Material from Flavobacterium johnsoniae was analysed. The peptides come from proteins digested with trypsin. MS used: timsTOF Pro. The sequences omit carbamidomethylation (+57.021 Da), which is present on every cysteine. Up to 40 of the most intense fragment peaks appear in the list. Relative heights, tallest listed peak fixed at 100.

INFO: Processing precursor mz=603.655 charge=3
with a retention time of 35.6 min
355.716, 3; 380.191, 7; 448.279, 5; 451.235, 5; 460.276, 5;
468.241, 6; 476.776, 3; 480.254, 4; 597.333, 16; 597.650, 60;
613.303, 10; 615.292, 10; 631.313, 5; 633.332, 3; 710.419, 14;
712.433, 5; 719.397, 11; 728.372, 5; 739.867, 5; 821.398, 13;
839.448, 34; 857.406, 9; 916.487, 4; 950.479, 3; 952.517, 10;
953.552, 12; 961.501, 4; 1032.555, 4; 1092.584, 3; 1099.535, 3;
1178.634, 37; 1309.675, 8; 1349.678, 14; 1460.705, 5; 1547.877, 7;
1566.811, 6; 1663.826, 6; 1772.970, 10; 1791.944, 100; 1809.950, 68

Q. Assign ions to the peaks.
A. 355.72 (y6^2); 380.19 (int. ELH); 460.28 (y4); 476.78 (y8^2); 597.33 (y5); 597.65 (p-18^3); 613.30 (b5-18); 631.31 (b5); 710.42 (y6); 719.40 (y12^2); 728.37 (b6); 739.87 (b12^2); 839.45 (y7); 857.41 (b7); 1099.54 (b9); 1178.63 (y10); 1309.68 (y11); 1349.68 (b11); 1460.71 (b12-18); 1566.81 (y13)

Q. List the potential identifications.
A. ELEKMPEIELHELAK
Probability: 99%

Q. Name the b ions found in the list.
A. b5, b6, b7, b9, b11 and b12.